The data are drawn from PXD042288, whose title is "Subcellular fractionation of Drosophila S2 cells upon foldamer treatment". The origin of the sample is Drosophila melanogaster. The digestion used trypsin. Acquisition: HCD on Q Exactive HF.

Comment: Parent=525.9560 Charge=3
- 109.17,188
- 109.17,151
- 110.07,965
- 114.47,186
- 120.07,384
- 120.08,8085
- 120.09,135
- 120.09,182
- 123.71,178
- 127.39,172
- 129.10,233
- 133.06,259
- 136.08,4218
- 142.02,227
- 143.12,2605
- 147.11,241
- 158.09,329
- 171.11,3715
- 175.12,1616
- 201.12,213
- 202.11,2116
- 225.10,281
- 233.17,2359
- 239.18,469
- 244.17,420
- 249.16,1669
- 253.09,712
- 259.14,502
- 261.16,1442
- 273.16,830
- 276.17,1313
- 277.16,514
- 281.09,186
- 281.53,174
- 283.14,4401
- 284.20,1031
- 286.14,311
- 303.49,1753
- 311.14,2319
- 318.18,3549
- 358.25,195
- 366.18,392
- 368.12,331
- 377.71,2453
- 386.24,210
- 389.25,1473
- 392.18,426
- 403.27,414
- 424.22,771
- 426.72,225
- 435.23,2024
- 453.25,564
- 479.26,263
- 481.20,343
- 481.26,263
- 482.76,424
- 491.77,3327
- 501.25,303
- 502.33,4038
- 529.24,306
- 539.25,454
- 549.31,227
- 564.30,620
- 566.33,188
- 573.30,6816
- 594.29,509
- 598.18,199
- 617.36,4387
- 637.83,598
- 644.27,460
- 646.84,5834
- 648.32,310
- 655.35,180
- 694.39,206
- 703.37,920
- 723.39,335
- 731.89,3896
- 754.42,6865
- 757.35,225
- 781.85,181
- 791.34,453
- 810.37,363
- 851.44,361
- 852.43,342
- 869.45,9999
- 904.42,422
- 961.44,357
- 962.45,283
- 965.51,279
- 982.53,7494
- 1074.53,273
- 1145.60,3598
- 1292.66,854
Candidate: LGLFYLDHDLITR
Confidence: high
Monoisotopic mass: 1574.8457 Da | Bond coverage: 12 of 12 | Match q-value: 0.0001 | Measured neutral mass: 1574.846 Da
Matched peaks: 175.12 = y1, 276.17 = y2, 389.25 = y3, 502.33 = y4, 617.36 = y5, 754.42 = y6, 377.71 = y6++, 869.45 = y7, 435.23 = y7++, 982.53 = y8, 491.77 = y8++, 1145.60 = y9, 573.30 = y9++, 1292.66 = y10, 646.84 = y10++, 731.89 = y12++, 171.11 = b2, 284.20 = b3, 1074.53 = b9, 158.09 = y1-NH3, 259.14 = y2-NH3, 851.44 = y7-H2O, 852.43 = y7-NH3, 426.72 = y7-NH3++, 965.51 = y8-NH3, 482.76 = y8-H2O++, 564.30 = y9-H2O++, 637.83 = y10-H2O++, 143.12 = a2, 225.10 = int DH-CO, 233.17 = int LF-CO, 249.16 = int YL-CO, 253.09 = int DH, 261.16 = int LF, 277.16 = int YL, 283.14 = int FY-CO, 311.14 = int FY, 318.18 = int GLF, 366.18 = int LDH, 368.12 = int DHD, 392.18 = int YLD, 424.22 = int LFY, 479.26 = int HDLI, 529.24 = int YLDH, 539.25 = int FYLD, 110.07 = immonium H, 120.08 = immonium F, 136.08 = immonium Y